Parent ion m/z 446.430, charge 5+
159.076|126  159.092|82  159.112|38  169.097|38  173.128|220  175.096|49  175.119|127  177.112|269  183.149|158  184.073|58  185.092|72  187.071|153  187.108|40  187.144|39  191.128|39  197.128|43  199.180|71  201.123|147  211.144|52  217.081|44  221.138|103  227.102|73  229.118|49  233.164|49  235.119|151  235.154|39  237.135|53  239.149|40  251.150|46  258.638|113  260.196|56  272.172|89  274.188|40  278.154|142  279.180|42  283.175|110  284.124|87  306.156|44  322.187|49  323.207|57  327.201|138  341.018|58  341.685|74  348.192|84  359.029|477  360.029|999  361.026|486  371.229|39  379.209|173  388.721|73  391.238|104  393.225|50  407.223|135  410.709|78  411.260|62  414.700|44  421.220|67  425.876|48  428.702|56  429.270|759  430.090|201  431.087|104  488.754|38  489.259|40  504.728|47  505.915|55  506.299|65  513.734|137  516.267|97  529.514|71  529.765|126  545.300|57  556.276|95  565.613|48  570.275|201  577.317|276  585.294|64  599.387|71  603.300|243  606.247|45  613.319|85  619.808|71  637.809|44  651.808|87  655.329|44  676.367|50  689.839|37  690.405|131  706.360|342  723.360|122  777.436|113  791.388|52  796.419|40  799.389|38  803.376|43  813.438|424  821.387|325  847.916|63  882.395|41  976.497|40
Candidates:
- LPSVHPHHSM[Oxidation]LYPLSHGFR: 0.99
Calculated monoisotopic mass: 2227.1109 Da
Matched intensity: 19%
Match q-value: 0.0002
Neutral mass: 2227.114 Da
Order not fixed by the main ion series: L1-P2, S3-H5, H7-M10, P13-L14
Peak annotations: 175.119 (y1), 183.149 (a2), 211.144 (b2), 258.638 (y4 2+), 322.187 (y2), 379.209 (y3), 407.223 (y7 2+), 488.754 (y8 2+), 489.259 (y8 2+ isotope), 516.267 (y4), 545.300 (y9 2+), 565.613 (y14 3+), 570.275 (b10 2+), 585.294 (y5-H2O), 603.300 (y5), 799.389 (y13 2+), 813.438 (y7), 847.916 (y14 2+), 976.497 (y8)

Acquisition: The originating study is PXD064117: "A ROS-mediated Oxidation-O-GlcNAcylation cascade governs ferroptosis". Organism of origin: Homo sapiens. Sample details: material: gel band of OGT protein; extract: SDS-PAGE in-gel trypsin digest. The sample was digested using trypsin. Note that the data were acquired on Orbitrap Fusion Lumos with HCD fragmentation.